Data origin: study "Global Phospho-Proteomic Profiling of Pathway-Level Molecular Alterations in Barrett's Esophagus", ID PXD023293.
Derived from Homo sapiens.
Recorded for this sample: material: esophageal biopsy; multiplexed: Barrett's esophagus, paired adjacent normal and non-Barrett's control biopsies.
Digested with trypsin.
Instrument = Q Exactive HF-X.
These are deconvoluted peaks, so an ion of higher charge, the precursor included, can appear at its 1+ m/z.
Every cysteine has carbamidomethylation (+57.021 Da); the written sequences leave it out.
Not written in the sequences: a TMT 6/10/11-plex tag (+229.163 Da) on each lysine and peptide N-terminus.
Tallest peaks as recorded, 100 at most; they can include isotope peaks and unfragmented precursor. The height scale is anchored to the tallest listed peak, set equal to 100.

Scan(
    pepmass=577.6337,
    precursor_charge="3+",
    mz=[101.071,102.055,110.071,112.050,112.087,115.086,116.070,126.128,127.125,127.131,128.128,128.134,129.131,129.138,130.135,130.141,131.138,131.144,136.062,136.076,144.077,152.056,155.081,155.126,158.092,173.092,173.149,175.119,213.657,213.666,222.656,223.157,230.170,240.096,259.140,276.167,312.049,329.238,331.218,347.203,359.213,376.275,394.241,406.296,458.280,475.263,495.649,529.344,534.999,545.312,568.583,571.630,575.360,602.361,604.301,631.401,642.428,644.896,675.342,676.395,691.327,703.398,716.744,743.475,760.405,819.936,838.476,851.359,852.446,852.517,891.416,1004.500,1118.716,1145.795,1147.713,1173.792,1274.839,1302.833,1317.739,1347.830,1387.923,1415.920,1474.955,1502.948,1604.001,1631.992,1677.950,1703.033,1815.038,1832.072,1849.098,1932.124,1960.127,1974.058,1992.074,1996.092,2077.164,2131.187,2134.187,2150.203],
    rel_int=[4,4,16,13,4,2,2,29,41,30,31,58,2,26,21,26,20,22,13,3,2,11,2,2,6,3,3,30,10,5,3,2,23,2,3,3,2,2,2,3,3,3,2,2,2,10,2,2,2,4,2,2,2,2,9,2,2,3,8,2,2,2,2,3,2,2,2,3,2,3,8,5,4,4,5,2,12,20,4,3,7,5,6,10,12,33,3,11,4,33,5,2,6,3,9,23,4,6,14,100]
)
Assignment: VCDSCHTLLLQR [0.90]
PTMs: only the fixed ones
Mass error: -0.8 ppm
Bonds covered: 8 of 11
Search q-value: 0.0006
Protein match: RUN and FYVE domain-containing protein 1 (RUFY1, Q96T51)
Residues: 691-702
Protein's organism: Homo sapiens
Ions assigned: 101.07 -> immonium Q; 110.07 -> immonium H; 112.09 -> immonium R-NH3; 126.13 -> reporter ion; 127.13 -> reporter ion; 127.13 -> reporter ion; 128.13 -> reporter ion; 128.13 -> reporter ion; 129.13 -> reporter ion; 129.14 -> reporter ion; 130.14 -> reporter ion; 130.14 -> reporter ion; 131.14 -> reporter ion; 131.14 -> reporter ion; 158.09 -> y1-NH3; 175.12 -> y1; 230.17 -> cleaved tag; 329.24 -> b1; 529.34 -> y4; 571.63 -> parent-H2O+++; 604.30 -> b3; 642.43 -> y5; 691.33 -> b4; 743.48 -> y6; 851.36 -> b5